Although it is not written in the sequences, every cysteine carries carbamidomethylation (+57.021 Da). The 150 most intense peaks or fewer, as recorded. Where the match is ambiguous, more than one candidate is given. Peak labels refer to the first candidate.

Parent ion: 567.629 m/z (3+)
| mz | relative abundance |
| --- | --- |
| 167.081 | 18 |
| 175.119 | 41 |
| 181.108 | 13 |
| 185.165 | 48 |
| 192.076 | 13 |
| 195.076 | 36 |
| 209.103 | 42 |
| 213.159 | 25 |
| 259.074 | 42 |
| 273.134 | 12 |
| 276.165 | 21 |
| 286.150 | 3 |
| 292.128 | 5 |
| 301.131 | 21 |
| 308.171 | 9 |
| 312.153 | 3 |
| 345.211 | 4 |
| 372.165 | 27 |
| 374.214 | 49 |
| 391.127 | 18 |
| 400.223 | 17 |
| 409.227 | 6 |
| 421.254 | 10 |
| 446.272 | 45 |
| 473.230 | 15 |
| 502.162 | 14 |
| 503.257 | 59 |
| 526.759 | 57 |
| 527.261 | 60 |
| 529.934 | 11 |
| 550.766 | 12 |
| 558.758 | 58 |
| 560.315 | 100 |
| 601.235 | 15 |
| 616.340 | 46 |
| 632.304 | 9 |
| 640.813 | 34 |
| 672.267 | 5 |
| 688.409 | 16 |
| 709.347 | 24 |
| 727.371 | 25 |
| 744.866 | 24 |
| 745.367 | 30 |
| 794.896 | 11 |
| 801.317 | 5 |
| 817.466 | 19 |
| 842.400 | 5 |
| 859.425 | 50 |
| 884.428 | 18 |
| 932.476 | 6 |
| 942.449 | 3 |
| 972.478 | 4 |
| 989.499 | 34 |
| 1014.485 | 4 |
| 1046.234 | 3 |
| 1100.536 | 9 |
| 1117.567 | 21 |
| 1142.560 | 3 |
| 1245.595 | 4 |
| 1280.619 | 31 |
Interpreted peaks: 175.119 y1, 181.108 int. AH-CO, 185.165 a2, 209.103 int. AH, 213.159 b2, 273.134 int. HY-CO, 276.165 y2, 292.128 int. YQ, 301.131 int. HY, 308.171 int. VAH, 372.165 int. AHY, 400.223 y7-H2O++, 409.227 y7++, 421.254 b4, 446.272 y4, 473.230 y12+++, 529.934 y14+++, 550.766 y10-NH3++, 560.315 y5, 632.304 y11-NH3++, 640.813 y11++, 688.409 y6, 709.347 y12++, 744.866 y13++, 745.367 y13++ isotope, 817.466 y7, 884.428 b8, 932.476 y8, 972.478 y9-NH3, 989.499 y9, 1100.536 y10-NH3, 1117.567 y10, 1280.619 y11
Possible sequences:
1. IVAHYQGDEKNAVTR (99%)
Mods: none; Calculated monoisotopic mass: 1699.8642 Da; Protein's organism: Salmo salar; Residues whose order the peaks leave open: A12-V13
Another precursor seems to contribute: QM[Oxidation]DQLEAQR [z=2] - 374.214 y3, 391.127 b3, 503.257 y4, 616.340 y5, 859.425 y7

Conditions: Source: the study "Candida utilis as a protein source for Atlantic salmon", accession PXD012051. The origin of the sample is Salmo salar. The sample: material: blood plasma. Protease for the digest: trypsin. The spectra were recorded on Q Exactive.